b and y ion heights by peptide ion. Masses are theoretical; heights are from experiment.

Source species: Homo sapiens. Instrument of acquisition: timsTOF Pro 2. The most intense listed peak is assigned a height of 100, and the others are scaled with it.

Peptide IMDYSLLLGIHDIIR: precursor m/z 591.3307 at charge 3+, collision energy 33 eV
401.287 [100%] y3
653.373 [54%] y5
706.917 [73%] y12 2+
723.338 [52%] b6
764.430 [77%] y13 2+
766.457 [69%] y6
823.478 [43%] y7
936.562 [58%] y8

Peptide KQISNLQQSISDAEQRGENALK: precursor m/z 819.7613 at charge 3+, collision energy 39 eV
331.234 [70%] y3
370.245 [40%] b3
445.277 [52%] y4
558.294 [77%] y10 2+
631.341 [37%] y6
823.411 [67%] y15 2+
887.440 [92%] y16 2+
915.501 [63%] y8
1027.553 [53%] b9
1044.519 [28%] y19 2+
1064.025 [100%] b19 2+
1099.543 [84%] b20 2+
1101.062 [67%] y20 2+
1115.580 [49%] y10
1156.085 [51%] b21 2+
1165.091 [74%] y21 2+

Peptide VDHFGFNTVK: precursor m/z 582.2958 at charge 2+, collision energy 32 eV
499.230 [60%] b4
608.340 [67%] y5
665.362 [50%] y6
812.430 [100%] y7
918.410 [78%] b8
949.489 [60%] y8
1064.516 [63%] y9

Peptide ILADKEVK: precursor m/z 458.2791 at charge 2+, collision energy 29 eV
503.319 [48%] y4
618.346 [36%] y5
670.377 [44%] b6
689.383 [100%] y6
802.467 [71%] y7

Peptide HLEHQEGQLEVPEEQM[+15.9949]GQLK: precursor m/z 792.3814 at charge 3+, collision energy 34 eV
480.220 [80%] b8 2+
536.762 [69%] b9 2+
538.258 [100%] y9 2+
601.283 [71%] b10 2+
650.818 [75%] b11 2+
708.856 [18%] y12 2+
849.413 [52%] y7
978.456 [31%] y8
1058.474 [76%] b18 2+
1075.509 [35%] y9
1300.628 [43%] b11

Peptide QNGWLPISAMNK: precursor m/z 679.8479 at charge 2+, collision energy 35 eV
463.233 [34%] y4
486.210 [53%] b4
550.265 [48%] y5
599.294 [44%] b5
663.349 [24%] y6
760.402 [72%] y7
809.430 [40%] b7
873.486 [100%] y8
967.500 [68%] b9
1059.566 [71%] y9
1116.587 [55%] y10
1230.630 [47%] y11